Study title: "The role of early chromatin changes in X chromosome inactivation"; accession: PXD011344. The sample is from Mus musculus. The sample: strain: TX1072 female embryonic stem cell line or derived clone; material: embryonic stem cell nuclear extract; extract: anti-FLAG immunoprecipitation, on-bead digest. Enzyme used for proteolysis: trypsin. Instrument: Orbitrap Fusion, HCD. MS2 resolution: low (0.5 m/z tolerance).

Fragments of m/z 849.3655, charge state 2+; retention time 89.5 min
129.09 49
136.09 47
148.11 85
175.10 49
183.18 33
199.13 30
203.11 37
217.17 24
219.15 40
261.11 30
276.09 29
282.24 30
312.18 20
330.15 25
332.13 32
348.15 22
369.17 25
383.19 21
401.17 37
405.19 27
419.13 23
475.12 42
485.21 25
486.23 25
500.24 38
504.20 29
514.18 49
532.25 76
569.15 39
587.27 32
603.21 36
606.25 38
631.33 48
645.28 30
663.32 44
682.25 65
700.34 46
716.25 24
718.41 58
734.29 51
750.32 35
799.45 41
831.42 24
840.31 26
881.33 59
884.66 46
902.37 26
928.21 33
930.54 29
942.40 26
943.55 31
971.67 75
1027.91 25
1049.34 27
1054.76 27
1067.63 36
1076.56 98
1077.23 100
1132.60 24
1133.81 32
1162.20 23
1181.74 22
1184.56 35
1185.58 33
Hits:
1. AMESLVSVMTDEEGAE, 99%
PTMs: none
Elemental formula: C68H112N16O30S2
Calculated mass: 1696.7172 Da
Error: -0.4 ppm
Matched intensity: 36%
Backbone bonds with an ion: 12 of 15
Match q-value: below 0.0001
Protein: Dystrophin Dp71b (Dmd, A0A023ZT56)
Location: 620-635
Species: Mus musculus
Assigned peaks: y1 +E (148.11); y2 +A (219.15); y3 +G (276.09); y4 +E (405.19); y7 +TDE (750.32); y8 +M (881.33); y10 +SV (1067.63); b2 +AM (203.11); b3 +E (332.13); b4 +S (419.13); b5 +L (532.25); b6 +V (631.33); b7 +S (718.41); b4-H2O (401.17); b7-H2O (700.34); b8-H2O (799.45); b9-H2O (930.54); a2 (175.10); a5 (504.20); y10-H2O or b10 (1049.34); prec-H2O 2+ (840.31)